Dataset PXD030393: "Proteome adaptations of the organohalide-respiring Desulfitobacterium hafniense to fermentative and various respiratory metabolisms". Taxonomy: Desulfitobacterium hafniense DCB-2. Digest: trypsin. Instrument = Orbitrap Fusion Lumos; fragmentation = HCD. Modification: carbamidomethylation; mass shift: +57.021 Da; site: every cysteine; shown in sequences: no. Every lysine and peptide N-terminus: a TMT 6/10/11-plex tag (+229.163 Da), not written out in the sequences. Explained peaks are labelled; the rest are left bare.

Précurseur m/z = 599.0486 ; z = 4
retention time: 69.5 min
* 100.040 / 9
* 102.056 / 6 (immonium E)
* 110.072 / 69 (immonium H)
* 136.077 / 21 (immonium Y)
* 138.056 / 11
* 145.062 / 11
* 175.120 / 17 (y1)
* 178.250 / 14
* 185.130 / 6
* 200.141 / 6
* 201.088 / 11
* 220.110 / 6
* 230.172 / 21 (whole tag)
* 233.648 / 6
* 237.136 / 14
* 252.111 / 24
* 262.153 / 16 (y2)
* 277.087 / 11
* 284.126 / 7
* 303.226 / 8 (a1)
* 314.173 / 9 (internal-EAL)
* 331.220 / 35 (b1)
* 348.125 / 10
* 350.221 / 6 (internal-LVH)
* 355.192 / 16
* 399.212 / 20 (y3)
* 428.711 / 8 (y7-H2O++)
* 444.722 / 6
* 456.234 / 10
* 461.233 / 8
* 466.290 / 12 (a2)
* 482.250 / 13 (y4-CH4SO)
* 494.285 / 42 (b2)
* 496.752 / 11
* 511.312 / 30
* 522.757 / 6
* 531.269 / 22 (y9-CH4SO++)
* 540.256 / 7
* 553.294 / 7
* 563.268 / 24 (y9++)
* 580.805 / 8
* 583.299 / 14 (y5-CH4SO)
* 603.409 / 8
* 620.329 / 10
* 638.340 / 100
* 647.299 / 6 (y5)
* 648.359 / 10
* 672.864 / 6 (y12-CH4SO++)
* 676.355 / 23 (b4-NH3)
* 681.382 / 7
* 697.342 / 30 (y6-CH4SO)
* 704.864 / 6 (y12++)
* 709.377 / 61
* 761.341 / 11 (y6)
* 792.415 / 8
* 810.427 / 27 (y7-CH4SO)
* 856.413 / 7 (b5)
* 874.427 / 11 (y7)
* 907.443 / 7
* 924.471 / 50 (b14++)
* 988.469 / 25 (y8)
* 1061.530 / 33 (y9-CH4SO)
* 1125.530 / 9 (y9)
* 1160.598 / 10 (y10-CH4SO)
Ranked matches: {"TYQAM[+31.9898]EALVHNLNTM[+15.9949]HSR": 0.90}
Formula: C97[13C]4H162N29[15N]O33S2; Mass error: +7.8 ppm; Share of listed intensity explained: 57%; Bonds covered: 13 of 17; Residues the ladder does not order: Q3-M5, A7-V9